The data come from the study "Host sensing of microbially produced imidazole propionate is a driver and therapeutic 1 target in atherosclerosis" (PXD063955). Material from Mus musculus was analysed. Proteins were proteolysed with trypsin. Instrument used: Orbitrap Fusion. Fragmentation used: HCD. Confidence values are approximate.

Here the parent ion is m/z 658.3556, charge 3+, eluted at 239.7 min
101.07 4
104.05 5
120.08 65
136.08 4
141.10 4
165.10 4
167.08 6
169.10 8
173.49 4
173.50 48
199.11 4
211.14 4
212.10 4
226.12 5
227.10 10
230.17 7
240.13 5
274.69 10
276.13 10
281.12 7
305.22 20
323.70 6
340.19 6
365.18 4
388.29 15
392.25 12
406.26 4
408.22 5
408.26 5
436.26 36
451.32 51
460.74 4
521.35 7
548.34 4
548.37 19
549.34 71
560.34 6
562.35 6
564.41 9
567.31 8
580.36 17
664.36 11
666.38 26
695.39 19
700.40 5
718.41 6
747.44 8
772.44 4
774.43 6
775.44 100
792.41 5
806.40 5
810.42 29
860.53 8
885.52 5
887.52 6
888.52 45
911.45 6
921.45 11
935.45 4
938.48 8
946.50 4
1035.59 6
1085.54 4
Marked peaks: 101.07 (imm(Q)), 104.05 (imm(M)), 120.08 (imm(F)), 199.11 (internal PE-28), 211.14 (internal LP), 227.10 (internal PE), 276.13 (internal FQ), 305.22 (whole tag), 340.19 (internal LPE), 408.26 (a1), 436.26 (b1), 451.32 (y1), 460.74 (y5-18^2), 521.35 (a2), 549.34 (b2), 562.35 (y2-18), 580.36 (y2), 695.39 (y3), 747.44 (a4), 775.44 (b4), 792.41 (y4-18), 810.42 (y4), 860.53 (a5), 888.52 (b5), 921.45 (y5-17), 938.48 (y5), 1035.59 (b6), 1085.54 (y6)
Interpretation: (+304.21)-MLPELFQDDEK(+304.21)
Est. probability: 0.99
Close rivals: -
Elemental formula: C76[13C]14H143N15[15N]4O27S; Theoretical neutral mass: 1972.0473 Da; Precursor mass error: -1.2 ppm; Bond coverage: 9 of 10; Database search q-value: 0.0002; Organism: Mus musculus